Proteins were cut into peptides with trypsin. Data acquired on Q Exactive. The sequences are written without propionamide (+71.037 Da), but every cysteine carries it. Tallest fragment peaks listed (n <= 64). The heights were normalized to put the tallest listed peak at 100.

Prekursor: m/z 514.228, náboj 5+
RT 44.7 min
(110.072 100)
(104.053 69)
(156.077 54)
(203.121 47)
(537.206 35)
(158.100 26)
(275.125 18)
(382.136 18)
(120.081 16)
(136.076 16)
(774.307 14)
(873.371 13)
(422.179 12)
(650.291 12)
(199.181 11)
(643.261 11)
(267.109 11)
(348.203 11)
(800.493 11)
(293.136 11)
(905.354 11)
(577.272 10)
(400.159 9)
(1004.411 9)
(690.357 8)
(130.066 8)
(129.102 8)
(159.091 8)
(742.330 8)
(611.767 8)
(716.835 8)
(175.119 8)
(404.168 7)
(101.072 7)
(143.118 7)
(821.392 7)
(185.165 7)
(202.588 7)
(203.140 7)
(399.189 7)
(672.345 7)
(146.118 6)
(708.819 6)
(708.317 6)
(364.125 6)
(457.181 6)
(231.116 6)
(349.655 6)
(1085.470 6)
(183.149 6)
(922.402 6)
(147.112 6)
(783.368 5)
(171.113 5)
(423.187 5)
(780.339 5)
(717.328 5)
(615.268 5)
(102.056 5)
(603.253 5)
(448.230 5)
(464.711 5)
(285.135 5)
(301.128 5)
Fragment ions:
ion	m/z
imm(Q)	101.072
imm(E)	102.056
imm(M)	104.053
imm(H)	110.072
imm(F)	120.081
imm(Y)	136.076
y1	156.077
imm(W)	159.091
y3-H2O(2+)	202.588
a2	203.121
b2	231.116
int EH	267.109
y2-H2O	275.125
int FH	285.135
y2	293.136
int HY	301.128
int PLH	348.203
int DEH-H2O	364.125
int DEH	382.136
y3-H2O	404.168
y3	422.179
int DFHG	457.181
y4	537.206
y10-NH3(2+)	603.253
y10(2+)	611.767
y5	650.291
y12-NH3(2+)	708.317
y12-NH3(2+) iso1	708.819
y12(2+)	716.835
b7	873.371
y8	922.402
b8	1004.411
y9	1085.470
Best candidate: MVDFHGWMMPLHYGSQIDEHH
Certainty: tentative, 50%
Lower-ranked matches: MVDFHGWMMPLHYGSQLDEHH - tentative, 50%
Measured neutral mass: 2566.104 Da